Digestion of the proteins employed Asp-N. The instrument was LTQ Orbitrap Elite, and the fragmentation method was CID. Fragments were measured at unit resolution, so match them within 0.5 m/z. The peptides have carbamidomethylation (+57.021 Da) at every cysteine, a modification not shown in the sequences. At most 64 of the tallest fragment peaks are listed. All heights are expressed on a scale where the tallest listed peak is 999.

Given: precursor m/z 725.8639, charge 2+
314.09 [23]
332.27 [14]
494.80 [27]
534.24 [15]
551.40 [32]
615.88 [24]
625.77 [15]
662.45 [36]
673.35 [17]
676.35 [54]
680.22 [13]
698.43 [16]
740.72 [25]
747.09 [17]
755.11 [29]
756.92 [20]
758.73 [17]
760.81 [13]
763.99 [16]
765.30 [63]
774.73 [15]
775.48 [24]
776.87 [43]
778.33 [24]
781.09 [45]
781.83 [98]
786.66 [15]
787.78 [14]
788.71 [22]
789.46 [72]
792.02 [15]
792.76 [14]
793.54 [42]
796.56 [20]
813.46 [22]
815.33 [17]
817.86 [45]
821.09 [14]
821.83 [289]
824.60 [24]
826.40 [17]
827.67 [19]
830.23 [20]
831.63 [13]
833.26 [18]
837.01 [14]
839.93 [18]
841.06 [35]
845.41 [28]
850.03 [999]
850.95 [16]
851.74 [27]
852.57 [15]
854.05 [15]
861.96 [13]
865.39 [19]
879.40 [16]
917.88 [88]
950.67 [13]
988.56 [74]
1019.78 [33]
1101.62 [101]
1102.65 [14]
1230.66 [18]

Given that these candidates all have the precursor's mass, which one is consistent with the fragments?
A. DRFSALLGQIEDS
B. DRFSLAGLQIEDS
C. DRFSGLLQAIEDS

C
Match counts for b and y ions: 7 for A, 8 for B and 13 for C.

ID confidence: secure
Identified fragments: b9++ (494.80), b11++ (615.88), y6+ (662.45), b6+ (676.35), y7+ (775.48), b7+ (789.46), b9+ (988.56), b10+ (1101.62), b10+ isotope (1102.65)